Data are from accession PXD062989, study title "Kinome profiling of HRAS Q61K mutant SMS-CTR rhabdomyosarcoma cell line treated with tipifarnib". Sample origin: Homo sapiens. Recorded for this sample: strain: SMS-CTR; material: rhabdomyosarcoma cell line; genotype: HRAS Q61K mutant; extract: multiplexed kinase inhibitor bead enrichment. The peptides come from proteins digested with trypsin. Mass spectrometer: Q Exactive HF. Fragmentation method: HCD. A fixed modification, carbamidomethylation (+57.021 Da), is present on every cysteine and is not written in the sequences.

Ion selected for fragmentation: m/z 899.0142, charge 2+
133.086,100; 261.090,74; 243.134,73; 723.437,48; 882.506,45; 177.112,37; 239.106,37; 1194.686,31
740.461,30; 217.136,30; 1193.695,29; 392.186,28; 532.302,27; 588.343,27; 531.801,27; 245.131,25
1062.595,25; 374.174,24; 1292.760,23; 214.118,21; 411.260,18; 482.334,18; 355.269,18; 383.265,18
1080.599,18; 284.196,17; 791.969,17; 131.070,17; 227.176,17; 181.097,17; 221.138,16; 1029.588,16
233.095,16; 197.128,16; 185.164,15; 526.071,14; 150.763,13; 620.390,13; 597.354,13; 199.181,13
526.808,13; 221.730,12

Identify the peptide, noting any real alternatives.
- LLGVVSQGQPTLVIMEL - 0.99

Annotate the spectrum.
y2-H2O	243.134
b9	882.506
b12	1193.695
y3	392.186
b11-H2O	1062.595
y3-H2O	374.174
b13	1292.760
internal PTLV	411.260
b5	482.334
a4	355.269
b4	383.265
b11	1080.599
b3	284.196
b2	227.176
a2	199.181

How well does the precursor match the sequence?
The error is +1.2 ppm relative to the theoretical m/z of 899.0132.

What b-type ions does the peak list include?
b2, b3, b4, b5, b9, b11, b12 and b13.

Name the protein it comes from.
Insulin receptor-related protein (INSRR, P14616), residues 1045 to 1061 (other genes whose proteins hold it: 1).